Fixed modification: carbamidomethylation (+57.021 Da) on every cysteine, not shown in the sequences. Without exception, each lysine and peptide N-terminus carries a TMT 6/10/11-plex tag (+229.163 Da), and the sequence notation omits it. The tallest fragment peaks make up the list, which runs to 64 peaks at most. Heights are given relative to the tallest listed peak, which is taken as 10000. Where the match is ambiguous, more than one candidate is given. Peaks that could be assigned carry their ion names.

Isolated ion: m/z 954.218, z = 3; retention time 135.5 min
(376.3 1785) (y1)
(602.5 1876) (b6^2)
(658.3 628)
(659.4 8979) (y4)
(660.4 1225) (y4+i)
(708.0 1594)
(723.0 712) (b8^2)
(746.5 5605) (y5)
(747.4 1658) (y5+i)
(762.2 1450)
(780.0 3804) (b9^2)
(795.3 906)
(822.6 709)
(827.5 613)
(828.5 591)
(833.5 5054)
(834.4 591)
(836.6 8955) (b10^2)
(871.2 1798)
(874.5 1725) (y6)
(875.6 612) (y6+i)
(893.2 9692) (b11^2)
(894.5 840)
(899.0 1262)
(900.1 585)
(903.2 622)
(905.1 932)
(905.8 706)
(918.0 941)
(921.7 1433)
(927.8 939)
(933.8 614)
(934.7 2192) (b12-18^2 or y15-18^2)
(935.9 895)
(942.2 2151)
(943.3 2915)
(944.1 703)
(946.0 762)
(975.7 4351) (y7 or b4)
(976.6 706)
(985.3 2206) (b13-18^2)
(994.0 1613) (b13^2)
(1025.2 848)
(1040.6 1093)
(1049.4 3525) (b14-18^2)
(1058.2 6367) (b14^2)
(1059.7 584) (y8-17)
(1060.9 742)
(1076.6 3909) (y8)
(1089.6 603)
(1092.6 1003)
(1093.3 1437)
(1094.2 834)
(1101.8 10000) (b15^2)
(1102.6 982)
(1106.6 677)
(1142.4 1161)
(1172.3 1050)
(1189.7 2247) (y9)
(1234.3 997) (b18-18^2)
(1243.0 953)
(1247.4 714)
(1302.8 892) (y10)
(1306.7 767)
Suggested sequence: KEQMIDLQNLLTTQSPSVK
Confidence in the match: 99%
Share of listed intensity explained: 66% | Backbone bonds with an ion: 9 of 18 | From protein: U3 small nucleolar RNA-associated protein 14 homolog A (UTP14A, Q9BVJ6) | Residues: 555-573 | Stretches of unproven order: K1-D6, L7-Q8, P16-V18

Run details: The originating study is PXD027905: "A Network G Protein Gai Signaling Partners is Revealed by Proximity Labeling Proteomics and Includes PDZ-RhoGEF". Source organism: Homo sapiens. Peptides were generated by digestion with trypsin. Spectra were acquired by CID fragmentation; the instrument was Orbitrap Fusion. Low-resolution MS/MS; allow 0.5 m/z on fragment masses.